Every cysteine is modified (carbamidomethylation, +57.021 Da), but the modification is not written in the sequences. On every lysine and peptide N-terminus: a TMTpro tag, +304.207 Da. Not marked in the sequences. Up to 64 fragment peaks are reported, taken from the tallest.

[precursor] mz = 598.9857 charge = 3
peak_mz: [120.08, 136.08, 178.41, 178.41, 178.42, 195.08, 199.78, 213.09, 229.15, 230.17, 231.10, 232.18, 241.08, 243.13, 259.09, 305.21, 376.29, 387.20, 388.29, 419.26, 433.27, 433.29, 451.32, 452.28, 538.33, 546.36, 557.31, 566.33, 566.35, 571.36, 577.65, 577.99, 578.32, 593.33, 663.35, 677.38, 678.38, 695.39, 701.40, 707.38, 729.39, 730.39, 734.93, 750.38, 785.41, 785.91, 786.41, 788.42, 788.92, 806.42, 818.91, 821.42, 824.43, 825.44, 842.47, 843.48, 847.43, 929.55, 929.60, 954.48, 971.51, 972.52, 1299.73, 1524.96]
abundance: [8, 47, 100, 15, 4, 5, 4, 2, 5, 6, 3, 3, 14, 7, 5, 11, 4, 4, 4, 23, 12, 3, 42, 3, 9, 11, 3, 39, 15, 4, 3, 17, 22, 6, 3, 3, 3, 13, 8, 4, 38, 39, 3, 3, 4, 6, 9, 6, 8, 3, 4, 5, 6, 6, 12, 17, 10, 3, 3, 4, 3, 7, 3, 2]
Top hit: NFYLEEEDK 99%
Elemental formula: C69[13C]14H125N13[15N]4O26
Calculated mass: 1793.9333 Da
Mass error: +1.1 ppm
Intensity explained: 41%
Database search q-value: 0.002
Organism: Homo sapiens
Interpreted peaks: 120.08: immonium F, 136.08: immonium Y, 305.21: intact tag, 419.26: b1, 451.32: y1, 538.33: a2, 566.33: b2, 566.35: y2, 677.38: y3-H2O, 695.39: y3, 701.40: a3, 729.39: b3, 806.42: y4-H2O, 824.43: y4, 825.44: y4+i, 842.47: b4, 971.51: b5

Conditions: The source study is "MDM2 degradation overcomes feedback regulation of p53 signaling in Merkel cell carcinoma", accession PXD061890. The sample is from Homo sapiens. The proteins had been digested by trypsin. Instrument and fragmentation method: Orbitrap Fusion Lumos, HCD.